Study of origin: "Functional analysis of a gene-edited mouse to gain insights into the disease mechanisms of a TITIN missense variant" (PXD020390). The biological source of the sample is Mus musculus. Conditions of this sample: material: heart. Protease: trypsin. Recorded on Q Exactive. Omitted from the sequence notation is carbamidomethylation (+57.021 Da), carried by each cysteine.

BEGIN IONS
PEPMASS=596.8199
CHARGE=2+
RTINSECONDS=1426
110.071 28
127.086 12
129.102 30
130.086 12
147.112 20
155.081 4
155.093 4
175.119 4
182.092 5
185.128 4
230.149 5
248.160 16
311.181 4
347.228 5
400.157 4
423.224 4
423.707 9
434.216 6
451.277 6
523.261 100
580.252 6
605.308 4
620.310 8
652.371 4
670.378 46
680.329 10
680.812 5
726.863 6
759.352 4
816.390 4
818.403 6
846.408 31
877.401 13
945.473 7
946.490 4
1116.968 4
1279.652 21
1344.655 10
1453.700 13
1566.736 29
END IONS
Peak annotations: 523.26 is b(5) | 670.38 is y(6) | 846.41 is b(8) | 129.10 is y(1)-H2O | 147.11 is y(1) | 248.16 is y(2) | 127.09 is a(2) | 130.09 is y(1)-NH3 | 423.71 is b(8)^2 | 620.31 is b(6) | 945.47 is b(9) | 230.15 is y(2)-H2O | 347.23 is y(3) | 155.08 is b(2) | 423.22 is internal PPEV | 652.37 is y(6)-H2O | 311.18 is b(3)
Peptide call: PGRPDPPEVTK
Match confidence: 0.99
Modifications: none | Chemical formula: C52H85N15O17 | Theoretical neutral mass: 1191.6248 Da | Mass error: +0.4 ppm | Intensity explained: 61% | Bond coverage: 7 of 10 | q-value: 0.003 | Source protein: Titin (Ttn, A2ASS6) | Precursor neutral mass: 1191.625 Da | Order taken from the database: P1-G2, P4-D5, P7-E8